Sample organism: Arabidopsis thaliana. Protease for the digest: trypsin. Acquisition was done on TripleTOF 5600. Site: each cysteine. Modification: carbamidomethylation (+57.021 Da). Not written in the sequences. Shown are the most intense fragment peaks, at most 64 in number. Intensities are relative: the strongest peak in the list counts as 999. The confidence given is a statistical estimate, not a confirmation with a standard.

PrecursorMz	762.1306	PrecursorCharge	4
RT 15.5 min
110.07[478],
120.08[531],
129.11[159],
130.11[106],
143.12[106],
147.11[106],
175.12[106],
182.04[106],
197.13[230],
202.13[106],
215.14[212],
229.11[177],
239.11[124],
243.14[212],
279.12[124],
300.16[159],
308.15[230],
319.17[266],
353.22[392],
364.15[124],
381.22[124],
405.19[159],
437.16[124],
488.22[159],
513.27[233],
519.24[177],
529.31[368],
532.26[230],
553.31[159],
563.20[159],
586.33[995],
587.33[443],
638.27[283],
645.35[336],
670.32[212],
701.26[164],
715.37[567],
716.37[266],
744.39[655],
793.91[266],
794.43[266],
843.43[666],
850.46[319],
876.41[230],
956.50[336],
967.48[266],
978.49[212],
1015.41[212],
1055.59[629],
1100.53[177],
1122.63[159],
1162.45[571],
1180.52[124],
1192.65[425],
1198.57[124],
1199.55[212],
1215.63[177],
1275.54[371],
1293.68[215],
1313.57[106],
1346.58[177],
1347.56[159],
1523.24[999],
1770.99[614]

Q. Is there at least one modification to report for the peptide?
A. Yes. Modification list: oxidation on M3.

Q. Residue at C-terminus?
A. The residue is arginine (R).

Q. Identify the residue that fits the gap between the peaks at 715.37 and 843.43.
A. Delta = 128.06; match: glutamine (Q) (residue mass 128.06).

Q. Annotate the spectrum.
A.
- Imm-H, 110.07
- Imm-F, 120.08
- y1, 175.12
- b2, 229.11
- internal HT, 239.11
- y3, 319.17
- y5, 529.31
- y6, 586.33
- y6 M+1, 587.33
- b11 2+, 638.27
- y7, 715.37
- y7 M+1, 716.37
- y14 2+, 744.39
- y15 2+, 793.91
- y15 2+ M+1, 794.43
- y8, 843.43
- y16 2+, 850.46
- y9, 956.50
- b9, 1015.41
- y10, 1055.59
- b10, 1162.45
- y11, 1192.65
- b11, 1275.54
- y12, 1293.68
- b12, 1346.58
- precursor 2+, 1523.24
- y17, 1770.99

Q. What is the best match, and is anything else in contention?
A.
  IDM[Oxidation]GCHIDGFIALVGHTHVLQEGPLSGR [99%]

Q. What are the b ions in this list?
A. b2, b9, b10, b11 and b12.